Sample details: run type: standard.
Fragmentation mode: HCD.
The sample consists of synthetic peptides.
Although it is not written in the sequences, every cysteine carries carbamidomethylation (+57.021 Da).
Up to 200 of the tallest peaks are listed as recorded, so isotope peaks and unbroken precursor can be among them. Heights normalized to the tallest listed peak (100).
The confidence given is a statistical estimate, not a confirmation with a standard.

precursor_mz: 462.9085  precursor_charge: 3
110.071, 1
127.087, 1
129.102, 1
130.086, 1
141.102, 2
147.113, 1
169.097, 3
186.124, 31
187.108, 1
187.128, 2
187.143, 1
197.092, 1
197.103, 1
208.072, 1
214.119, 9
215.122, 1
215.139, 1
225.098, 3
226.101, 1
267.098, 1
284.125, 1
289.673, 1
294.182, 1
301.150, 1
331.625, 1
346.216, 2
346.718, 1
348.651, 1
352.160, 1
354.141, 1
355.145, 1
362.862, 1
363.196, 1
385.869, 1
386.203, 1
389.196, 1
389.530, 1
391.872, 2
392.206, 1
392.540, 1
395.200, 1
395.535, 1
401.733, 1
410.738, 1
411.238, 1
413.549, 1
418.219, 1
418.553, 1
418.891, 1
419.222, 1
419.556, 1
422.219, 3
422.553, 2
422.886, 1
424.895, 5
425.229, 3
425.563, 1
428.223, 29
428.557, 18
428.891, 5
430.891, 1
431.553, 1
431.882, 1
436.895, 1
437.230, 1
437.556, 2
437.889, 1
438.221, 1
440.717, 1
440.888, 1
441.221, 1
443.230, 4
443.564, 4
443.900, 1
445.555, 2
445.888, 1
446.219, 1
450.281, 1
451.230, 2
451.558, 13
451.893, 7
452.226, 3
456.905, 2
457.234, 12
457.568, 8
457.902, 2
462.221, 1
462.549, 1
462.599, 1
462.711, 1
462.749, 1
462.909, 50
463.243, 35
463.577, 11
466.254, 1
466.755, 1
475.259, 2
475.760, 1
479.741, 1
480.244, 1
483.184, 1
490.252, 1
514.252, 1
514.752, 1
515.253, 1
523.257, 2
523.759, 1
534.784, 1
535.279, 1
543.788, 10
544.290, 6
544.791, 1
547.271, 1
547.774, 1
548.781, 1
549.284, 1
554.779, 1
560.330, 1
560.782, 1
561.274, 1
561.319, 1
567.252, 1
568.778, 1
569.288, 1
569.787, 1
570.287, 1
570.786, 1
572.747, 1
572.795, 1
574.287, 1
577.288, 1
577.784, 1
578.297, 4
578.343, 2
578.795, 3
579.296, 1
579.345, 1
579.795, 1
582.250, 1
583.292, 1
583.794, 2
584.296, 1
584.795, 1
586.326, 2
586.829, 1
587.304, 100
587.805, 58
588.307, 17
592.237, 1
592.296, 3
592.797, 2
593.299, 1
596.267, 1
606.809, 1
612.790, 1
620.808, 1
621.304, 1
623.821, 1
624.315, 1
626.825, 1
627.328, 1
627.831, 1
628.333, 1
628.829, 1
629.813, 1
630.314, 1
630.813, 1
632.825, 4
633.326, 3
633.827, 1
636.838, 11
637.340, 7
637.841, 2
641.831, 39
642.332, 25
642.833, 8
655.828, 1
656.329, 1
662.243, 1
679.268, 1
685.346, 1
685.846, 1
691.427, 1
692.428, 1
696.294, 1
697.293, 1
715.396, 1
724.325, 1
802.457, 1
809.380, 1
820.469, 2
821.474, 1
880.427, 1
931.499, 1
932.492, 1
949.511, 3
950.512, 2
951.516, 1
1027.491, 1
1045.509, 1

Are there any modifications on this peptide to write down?
No modifications to list.

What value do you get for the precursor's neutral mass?
Neutral mass: 1385.704 Da; formula: (m/z − 1.00728) × 3.

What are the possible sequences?
- NVSHEELQRFK (near certain, 99%)

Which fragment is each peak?
110.071 is imm H, 129.102 is y1-H2O, 130.086 is y1-NH3, 147.113 is y1, 169.097 is internal-VS-H2O, 186.124 is a2, 187.108 is internal-VS, 187.128 is a2 M+1, 197.092 is b2-NH3, 197.103 is internal-SH-CO, 214.119 is b2, 215.122 is b2 M+1, 225.098 is internal-SH, 226.101 is internal-SH M+1, 289.673 is y4^2, 294.182 is y2, 301.150 is b3, 346.216 is y5^2, 346.718 is y5^2 M+1, 348.651 is b6^2, 354.141 is internal-SHE, 355.145 is internal-SHE M+1, 362.862 is y8^3, 363.196 is y8^3 M+1, 391.872 is y9^3, 392.206 is y9^3 M+1, 392.540 is y9^3 M+2, 401.733 is y6-H2O^2, 410.738 is y6^2, 411.238 is y6^2 M+1, 424.895 is y10^3, 425.229 is y10^3 M+1, 425.563 is y10^3 M+2, 450.281 is y3, 456.905 is p-H2O^3, 457.234 is p-NH3^3, 457.568 is p-NH3^3 M+1, 457.902 is p-NH3^3 M+2, 462.909 is p^3, 463.243 is p^3 M+1, 463.577 is p^3 M+2, 466.254 is y7-H2O^2, 466.755 is y7-H2O^2 M+1, 475.259 is y7^2, 475.760 is y7^2 M+1, 483.184 is internal-SHEE, 534.784 is y8-H2O^2, 543.788 is y8^2, 544.290 is y8^2 M+1, 544.791 is y8^2 M+2, 547.271 is b9^2, 547.774 is b9^2 M+1, 560.330 is y4-H2O, 561.319 is y4-NH3, 567.252 is b5, 578.297 is y9-H2O^2, 578.343 is y4, 578.795 is y9-H2O^2 M+1, 579.296 is y9-H2O^2 M+2, 579.345 is y4 M+1, 579.795 is y9-H2O^2 M+3, 587.304 is y9^2, 587.805 is y9^2 M+1, 588.307 is y9^2 M+2, 620.808 is b10^2, 636.838 is y10^2, 637.340 is y10^2 M+1, 637.841 is y10^2 M+2, 679.268 is b6-NH3, 691.427 is y5, 692.428 is y5 M+1, 696.294 is b6, 697.293 is b6 M+1, 802.457 is y6-H2O, 809.380 is b7, 820.469 is y6, 821.474 is y6 M+1, 931.499 is y7-H2O, 949.511 is y7, 950.512 is y7 M+1, 951.516 is y7 M+2